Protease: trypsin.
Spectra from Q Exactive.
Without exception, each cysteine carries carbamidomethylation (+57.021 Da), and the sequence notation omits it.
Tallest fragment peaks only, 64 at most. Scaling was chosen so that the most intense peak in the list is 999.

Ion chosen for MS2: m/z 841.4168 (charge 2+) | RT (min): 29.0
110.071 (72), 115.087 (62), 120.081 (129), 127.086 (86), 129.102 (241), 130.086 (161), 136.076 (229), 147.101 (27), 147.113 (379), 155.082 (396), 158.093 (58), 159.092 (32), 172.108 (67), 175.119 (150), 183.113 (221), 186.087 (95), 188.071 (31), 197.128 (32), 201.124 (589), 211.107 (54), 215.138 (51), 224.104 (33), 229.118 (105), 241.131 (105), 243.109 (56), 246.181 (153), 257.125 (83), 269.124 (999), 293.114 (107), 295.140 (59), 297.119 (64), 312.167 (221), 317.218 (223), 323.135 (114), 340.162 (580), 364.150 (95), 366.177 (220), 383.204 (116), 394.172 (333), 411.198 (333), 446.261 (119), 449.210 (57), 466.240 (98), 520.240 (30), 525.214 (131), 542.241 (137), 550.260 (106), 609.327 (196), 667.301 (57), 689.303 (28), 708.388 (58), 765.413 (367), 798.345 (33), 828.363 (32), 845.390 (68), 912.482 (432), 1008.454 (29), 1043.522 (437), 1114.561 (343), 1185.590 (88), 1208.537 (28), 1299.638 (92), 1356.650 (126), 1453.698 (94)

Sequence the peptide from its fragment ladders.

From precursor m/z 841.4168 and charge 2+, the neutral mass comes to 1680.819 Da.

The y-ion series, read from the C-terminus, with a start of 19.018 (water plus a proton):
y1 147.113: +128.095 = K
y2 246.181: +99.068 = V
y3 317.218: +71.037 = A
y4 446.261: +129.043 = E
y5 609.327: +163.066 = Y
y6 708.388: +99.061 = V
y7 765.413: +57.025 = G
y8 912.482: +147.069 = F
y9 1043.522: +131.040 = M
y10 1114.561: +71.039 = A
y11 1185.590: +71.029 = A
y12 1299.638: +114.048 = N
y13 1356.650: +57.012 = G
From the last y ion to the whole peptide (MH+): 325.18 = an unassigned stretch

Sequence with mass gaps: [325.18 Da]GNAAMFGVYEAVK.

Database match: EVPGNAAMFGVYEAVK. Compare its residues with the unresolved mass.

325.18: EVP, 325.164 by calculation
Its calculated mass is 1680.818 Da, and the precursor gives 1680.819.

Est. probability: 0.99
What each peak is: y1 at 147.113; y2 at 246.181; y3 at 317.218; y4 at 446.261; y5 at 609.327; y6 at 708.388; y7 at 765.413; y8 at 912.482; y9 at 1043.522; y10 at 1114.561; y11 at 1185.590; y12 at 1299.638; y13 at 1356.650; b2 at 229.118; y1-H2O at 129.102; y1-NH3 at 130.086; b2-H2O at 211.107; b6-H2O at 550.260; a2 at 201.124; internal-PG-CO at 127.086; internal-PG at 155.082; internal-NA-CO at 158.093; internal-NA at 186.087; internal-VP at 197.128; internal-GNA at 243.109; internal-NAA at 257.125; internal-PGN at 269.124; internal-YE at 293.114; internal-PGNA at 340.162; internal-YEA at 364.150; internal-PGNAA at 411.198; internal-PGNAAM at 542.241; immonium F at 120.081; immonium Y at 136.076